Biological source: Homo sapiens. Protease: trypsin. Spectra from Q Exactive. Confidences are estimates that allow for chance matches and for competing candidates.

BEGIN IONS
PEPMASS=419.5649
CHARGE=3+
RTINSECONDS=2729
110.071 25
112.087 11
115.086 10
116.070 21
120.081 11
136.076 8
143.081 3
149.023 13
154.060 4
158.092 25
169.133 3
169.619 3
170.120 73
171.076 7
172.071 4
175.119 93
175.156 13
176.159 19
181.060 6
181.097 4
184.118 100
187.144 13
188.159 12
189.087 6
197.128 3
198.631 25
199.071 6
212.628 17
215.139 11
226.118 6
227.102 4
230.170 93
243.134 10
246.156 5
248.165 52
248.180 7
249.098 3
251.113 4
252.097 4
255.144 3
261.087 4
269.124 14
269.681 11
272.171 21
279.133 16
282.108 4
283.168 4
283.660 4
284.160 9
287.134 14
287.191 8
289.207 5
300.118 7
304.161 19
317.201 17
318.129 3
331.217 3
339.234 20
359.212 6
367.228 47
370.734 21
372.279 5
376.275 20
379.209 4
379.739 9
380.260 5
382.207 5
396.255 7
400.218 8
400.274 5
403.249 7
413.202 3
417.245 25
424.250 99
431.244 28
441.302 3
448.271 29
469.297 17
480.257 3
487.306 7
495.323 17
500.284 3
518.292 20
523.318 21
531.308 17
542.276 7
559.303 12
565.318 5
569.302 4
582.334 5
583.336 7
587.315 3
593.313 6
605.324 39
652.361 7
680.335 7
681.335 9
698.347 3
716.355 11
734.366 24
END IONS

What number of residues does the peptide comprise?
9 residues in total.

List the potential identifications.
(+229.16)-HGVESTLER
Posterior probability: 99%

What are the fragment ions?
175.119: y1; 304.161: y2; 417.245: y3; 518.292: y4; 605.324: y5; 734.366: y6; 367.228: b1; 184.118: b1^2; 424.250: b2; 212.628: b2^2; 523.318: b3; 652.361: b4; 158.092: y1-NH3; 287.134: y2-NH3; 400.218: y3-NH3; 500.284: y4-H2O; 587.315: y5-H2O; 716.355: y6-H2O; 339.234: a1; 396.255: a2; 495.323: a3; 171.076: internal-ST-H2O; 187.144: internal-TL-CO; 189.087: internal-ST; 197.128: internal-TL-H2O; 215.139: internal-TL; 243.134: internal-LE; 300.118: internal-EST-H2O; 318.129: internal-EST; 110.071: immonium H; 112.087: immonium R-NH3; 230.170: tag ion